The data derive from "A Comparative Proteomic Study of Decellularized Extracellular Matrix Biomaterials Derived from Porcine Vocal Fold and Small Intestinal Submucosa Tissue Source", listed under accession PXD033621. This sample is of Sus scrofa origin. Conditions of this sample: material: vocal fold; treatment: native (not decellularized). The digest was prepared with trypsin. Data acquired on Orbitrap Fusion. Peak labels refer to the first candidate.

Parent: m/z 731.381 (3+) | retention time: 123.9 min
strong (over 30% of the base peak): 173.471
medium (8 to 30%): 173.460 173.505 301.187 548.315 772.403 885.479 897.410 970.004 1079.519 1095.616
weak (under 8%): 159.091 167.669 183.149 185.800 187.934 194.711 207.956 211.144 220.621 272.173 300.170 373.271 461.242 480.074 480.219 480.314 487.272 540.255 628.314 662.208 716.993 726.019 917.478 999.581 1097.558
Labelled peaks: [(301.187, "y3 +PGK"), (487.272, "y4 +W"), (772.403, "y7 +GEV"), (885.479, "y8 +I"), (1095.616, "y10 +PL"), (548.315, "y10^2"), (300.170, "b2 +IW"), (628.314, "b5 +VND"), (897.410, "b8 +PDG"), (1079.519, "b10-18"), (272.173, "a2"), (159.091, "imm(W)")]
First choice: IWVNDPDGVTPLIGEVWPGK, 0.90
Elemental formula: C103H154N24O29; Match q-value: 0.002